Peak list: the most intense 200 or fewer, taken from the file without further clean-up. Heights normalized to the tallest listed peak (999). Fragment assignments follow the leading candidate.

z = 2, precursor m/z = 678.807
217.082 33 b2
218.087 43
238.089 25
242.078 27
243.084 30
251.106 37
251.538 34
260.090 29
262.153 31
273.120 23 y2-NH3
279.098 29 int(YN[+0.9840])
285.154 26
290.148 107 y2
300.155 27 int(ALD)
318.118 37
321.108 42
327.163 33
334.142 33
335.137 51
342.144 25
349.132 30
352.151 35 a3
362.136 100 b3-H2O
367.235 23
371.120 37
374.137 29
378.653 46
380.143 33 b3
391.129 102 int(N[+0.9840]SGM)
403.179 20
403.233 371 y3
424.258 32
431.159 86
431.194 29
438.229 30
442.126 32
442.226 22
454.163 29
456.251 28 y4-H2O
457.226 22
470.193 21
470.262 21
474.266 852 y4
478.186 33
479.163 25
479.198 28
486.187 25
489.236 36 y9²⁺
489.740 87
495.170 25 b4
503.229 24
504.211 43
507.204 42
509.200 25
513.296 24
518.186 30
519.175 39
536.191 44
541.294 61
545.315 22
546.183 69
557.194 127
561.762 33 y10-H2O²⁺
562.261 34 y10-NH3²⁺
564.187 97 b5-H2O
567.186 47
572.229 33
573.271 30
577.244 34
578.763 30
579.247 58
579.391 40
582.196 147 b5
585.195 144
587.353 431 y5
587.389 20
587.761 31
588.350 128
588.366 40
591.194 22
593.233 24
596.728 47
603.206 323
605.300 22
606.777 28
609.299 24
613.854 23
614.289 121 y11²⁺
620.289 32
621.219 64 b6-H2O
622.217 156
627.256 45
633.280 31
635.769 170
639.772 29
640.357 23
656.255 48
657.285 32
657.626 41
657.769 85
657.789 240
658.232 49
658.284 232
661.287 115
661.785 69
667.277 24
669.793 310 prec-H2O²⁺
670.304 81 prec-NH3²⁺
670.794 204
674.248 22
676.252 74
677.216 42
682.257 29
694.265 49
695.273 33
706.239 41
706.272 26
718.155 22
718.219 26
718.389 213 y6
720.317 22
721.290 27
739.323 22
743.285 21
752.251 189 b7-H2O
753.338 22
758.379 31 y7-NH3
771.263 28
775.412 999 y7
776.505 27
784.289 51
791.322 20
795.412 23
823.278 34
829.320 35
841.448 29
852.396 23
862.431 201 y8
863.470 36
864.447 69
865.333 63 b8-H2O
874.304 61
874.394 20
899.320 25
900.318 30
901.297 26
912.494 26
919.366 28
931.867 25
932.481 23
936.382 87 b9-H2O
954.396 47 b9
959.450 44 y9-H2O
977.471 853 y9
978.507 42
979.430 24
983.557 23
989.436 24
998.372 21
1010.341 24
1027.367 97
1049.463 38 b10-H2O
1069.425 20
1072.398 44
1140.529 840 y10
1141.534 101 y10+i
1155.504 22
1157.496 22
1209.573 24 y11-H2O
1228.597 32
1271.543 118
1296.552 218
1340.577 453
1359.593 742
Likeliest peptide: ESYN[+0.9840]SGMIALDR
Chance of being right: 99%
Lower-ranked matches: -
Chemical formula: C56H89N15O22S; Calculated monoisotopic mass: 1355.6027 Da; Share of listed intensity explained: 47%; Bond coverage: 10 of 11; From protein: TonB dependent receptor (CCNA_02743, A0A0H3C9W4); Species: Caulobacter vibrioides

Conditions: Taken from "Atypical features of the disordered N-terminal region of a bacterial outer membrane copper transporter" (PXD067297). The sample under study is from Caulobacter vibrioides NA1000. Protease: trypsin. Instrument | timsTOF Pro.